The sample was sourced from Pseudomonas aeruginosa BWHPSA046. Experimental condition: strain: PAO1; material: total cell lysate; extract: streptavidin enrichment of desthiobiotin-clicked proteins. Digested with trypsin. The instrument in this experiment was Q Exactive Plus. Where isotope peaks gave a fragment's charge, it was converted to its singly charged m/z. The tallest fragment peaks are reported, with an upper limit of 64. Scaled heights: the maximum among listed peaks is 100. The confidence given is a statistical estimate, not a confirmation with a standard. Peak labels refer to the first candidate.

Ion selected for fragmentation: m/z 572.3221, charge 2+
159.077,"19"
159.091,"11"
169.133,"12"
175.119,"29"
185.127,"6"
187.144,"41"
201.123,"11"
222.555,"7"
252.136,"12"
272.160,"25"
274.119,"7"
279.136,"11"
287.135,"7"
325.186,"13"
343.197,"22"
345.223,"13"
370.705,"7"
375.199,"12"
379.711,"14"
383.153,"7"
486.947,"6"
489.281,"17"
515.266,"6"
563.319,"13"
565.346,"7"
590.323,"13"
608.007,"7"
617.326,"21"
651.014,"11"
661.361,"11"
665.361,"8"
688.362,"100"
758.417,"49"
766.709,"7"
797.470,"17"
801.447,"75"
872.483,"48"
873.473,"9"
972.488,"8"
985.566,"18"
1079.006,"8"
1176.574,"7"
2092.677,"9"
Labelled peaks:
- b2, 159.077
- y1, 175.119
- internal AL, 185.127
- b3, 272.160
- y2-NH3, 287.135
- b4-H2O, 325.186
- b4, 343.197
- y3, 375.199
- prec-H2O 2+, 563.319
- y5, 617.326
- y6, 688.362
- y7, 801.447
- y8, 872.483
- y9, 985.566
Call: SALALAELAER
Conf.: secure, 99%
PTMs: none
Theoretical neutral mass: 1142.6295 Da
Bond coverage: 7 of 10
Residues the ladder does not order: S1-A2, E7-L8, A9-E10